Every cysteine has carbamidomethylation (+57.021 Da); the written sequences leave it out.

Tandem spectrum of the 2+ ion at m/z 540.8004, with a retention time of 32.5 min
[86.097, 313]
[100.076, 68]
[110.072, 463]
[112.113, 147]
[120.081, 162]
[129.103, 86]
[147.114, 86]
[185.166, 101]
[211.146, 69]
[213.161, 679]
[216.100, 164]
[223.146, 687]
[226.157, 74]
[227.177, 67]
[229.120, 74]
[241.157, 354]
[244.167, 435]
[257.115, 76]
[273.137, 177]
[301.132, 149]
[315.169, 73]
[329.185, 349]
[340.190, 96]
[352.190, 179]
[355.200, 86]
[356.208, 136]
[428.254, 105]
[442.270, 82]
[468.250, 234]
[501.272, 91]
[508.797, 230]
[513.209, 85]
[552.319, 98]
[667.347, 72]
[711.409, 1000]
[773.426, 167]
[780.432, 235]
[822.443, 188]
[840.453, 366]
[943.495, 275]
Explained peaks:
* 147.11 = y1
* 244.17 = y2
* 501.27 = y4
* 711.41 = y6
* 356.21 = y6^2
* 840.45 = y7
* 241.16 = b2
* 129.10 = y1-H2O
* 226.16 = y2-H2O
* 355.20 = y3-NH3
* 822.44 = y7-H2O
* 223.15 = b2-H2O
* 352.19 = b3-H2O
* 112.11 = a1
* 213.16 = a2
* 211.15 = internal PL
* 340.19 = internal EPL
* 468.25 = internal PLEQ
* 86.10 = Imm-L/I
Proposed peptide: (+26.02)-ITEPLEQPK
Assignment confidence: likely, 75%
Measured neutral mass: 1079.586 Da

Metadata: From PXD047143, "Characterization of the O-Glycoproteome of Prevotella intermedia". organism=Prevotella intermedia ATCC 25611 = DSM 20706. Conditions of this sample: strain: ATCC 25611. Proteolytic enzyme: trypsin. Measurements were performed with Orbitrap Fusion Lumos as the instrument.